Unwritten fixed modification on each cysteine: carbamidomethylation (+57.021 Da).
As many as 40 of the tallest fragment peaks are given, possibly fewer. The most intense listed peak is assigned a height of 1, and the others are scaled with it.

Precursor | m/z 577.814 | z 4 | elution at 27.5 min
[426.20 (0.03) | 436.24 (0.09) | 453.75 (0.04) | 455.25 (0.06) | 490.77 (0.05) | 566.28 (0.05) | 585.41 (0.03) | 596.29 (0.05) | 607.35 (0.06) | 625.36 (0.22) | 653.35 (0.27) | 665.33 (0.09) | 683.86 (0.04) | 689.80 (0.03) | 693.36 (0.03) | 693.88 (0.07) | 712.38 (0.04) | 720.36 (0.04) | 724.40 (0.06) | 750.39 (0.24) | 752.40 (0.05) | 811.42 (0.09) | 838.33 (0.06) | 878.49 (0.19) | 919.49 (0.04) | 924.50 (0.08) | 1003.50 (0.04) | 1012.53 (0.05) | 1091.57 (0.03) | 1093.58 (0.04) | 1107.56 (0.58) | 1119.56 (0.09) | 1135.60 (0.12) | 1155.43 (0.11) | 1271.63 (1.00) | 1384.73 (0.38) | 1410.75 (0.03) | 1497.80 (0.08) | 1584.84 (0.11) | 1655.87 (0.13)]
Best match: RPWNVASLIYETKGEKNFR
Match confidence: high
Explained intensity: 61%; Cleavages seen: 8 of 18; Protein match: Complement component C9 (C9, P02748); Position in protein: 195-213; Organism: Homo sapiens; Observed mass: 2307.227 Da
Peak labels:
453.75 b8-18^2
625.36 a5
653.35 b5
683.86 y11-18^2
693.36 y5
724.40 b6
750.39 y6
811.42 b7
878.49 y7
924.50 b8
1271.63 y10
1384.73 y11
1497.80 y12
1584.84 y13
1655.87 y14

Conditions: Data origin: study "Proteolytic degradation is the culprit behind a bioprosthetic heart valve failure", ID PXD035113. The sample material stems from Homo sapiens. Digestion protease: trypsin. The data come from maXis.